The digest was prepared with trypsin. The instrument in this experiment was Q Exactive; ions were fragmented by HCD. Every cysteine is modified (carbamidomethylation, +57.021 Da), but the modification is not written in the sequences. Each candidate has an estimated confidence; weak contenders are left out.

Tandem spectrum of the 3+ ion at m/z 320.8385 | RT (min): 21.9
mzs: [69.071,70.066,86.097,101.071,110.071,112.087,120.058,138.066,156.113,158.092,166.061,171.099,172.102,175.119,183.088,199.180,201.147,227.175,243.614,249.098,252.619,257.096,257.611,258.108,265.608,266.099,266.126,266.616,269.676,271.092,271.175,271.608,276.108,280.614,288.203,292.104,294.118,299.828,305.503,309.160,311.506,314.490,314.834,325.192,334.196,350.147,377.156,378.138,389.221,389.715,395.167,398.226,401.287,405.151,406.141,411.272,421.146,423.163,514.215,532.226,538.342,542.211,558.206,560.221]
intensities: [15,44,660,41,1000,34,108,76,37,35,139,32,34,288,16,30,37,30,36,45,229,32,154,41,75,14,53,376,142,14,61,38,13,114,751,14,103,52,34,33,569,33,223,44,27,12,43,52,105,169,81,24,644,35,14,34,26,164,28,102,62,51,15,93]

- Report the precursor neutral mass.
  It is 959.494 Da, since (m/z − 1.00728) × 3 gives that value.

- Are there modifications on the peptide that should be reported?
  Yes. Modification entry: formylation on the N-terminus.

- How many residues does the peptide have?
  The peptide is 7 residues long.

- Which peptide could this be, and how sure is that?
  [Formyl]-HQEHILR
Chance of being right: 90%
Other candidates: none close

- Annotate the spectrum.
  110.071 (Imm-H), 288.203 (y2), 86.097 (Imm-L/I), 401.287 (y3), 175.119 (y1), 314.834 (p-H2O+++), 389.715 (y6-NH3++), 423.163 (b3), 269.676 (y4++), 166.061 (b1), 280.614 (b4++), 389.221 (y6-H2O++), 294.118 (b2), 532.226 (a4), 560.221 (b4), 395.167 (a3), 138.066 (a1), 538.342 (y4), 271.175 (y2-NH3), 266.126 (a2), 542.211 (b4-H2O), 325.192 (y5-H2O++), 258.108 (QE internal), 101.071 (Imm-Q), 271.608 (b4-H2O++), 201.147 (y3++), 405.151 (b3-H2O), 158.092 (y1-NH3), 112.087 (Imm-R-NH3), 199.180 (IL-CO internal), 227.175 (IL internal), 334.196 (y5++), 398.226 (y6++), 276.108 (b2-H2O)